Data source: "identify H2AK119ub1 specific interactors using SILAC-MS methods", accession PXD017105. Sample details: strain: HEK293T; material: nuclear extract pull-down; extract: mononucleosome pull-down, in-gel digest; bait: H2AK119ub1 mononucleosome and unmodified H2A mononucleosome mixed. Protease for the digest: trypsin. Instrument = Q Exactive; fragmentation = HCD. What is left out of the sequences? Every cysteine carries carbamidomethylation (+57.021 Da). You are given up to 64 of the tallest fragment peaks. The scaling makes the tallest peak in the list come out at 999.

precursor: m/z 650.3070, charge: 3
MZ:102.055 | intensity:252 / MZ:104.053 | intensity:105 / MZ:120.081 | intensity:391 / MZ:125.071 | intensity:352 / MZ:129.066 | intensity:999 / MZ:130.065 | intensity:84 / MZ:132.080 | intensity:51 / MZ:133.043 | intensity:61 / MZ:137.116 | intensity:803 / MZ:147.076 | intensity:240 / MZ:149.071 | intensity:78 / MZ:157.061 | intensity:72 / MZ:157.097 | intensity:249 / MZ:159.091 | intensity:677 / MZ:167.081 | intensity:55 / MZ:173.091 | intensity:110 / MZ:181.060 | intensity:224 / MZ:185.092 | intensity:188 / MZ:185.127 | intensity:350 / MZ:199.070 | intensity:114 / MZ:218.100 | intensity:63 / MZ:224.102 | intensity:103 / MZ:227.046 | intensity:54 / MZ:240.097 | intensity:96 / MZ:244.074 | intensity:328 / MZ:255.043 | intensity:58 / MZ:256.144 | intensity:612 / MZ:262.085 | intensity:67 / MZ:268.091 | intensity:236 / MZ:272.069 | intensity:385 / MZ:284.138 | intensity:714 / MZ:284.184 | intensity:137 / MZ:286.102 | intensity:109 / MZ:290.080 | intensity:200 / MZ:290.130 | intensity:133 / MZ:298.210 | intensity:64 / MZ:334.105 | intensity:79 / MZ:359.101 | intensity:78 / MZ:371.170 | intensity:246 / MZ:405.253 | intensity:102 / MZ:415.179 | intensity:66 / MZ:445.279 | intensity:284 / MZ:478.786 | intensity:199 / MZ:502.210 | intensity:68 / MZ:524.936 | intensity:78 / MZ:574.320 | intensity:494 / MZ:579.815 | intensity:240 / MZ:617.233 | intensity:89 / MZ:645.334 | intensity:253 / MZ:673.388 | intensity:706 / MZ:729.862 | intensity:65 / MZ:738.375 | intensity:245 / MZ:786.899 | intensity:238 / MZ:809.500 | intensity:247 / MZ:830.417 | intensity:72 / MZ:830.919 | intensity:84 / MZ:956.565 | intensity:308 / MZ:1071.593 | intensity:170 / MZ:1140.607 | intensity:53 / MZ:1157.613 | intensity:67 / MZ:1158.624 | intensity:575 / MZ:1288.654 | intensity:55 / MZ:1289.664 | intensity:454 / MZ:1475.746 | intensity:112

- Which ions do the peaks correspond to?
  y1 +R(+10) 185.127, y2 +L 298.210, y3 +F 445.279, y4 +E 574.320, y5 +V 673.388, y6 +K(+8) 809.500, y6++ 405.253, y7 +F 956.565, y7++ 478.786, y8 +D 1071.593, y9 +S 1158.624, y9++ 579.815, y10 +M 1289.664, y10++ 645.334, y11 +W 1475.746, y11++ 738.375, y12++ +P 786.899, y12+++ 524.936, y13++ +S 830.417, b2 +EC 290.080, y9-H2O 1140.607, y11-NH3++ 729.862, b2-H2O 272.069, b3-H2O 359.101, a1 102.055, a2 262.085, SP-CO internal 157.097, SP-H2O internal 167.081, SP internal 185.092, PW-CO internal 256.144, PW internal 284.138, FK(+8) internal 284.184, MSD internal 334.105, SPW internal 371.170, PWM internal 415.179, SPWM internal 502.210, PWMSD internal 617.233, imm(M) 104.053, imm(F) 120.081, imm(C(cam)) 133.043, imm(W) 159.091, y13++ M+1 830.919

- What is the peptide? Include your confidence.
  ECSPWMSDFK(+8)VEFLR(+10) (0.99)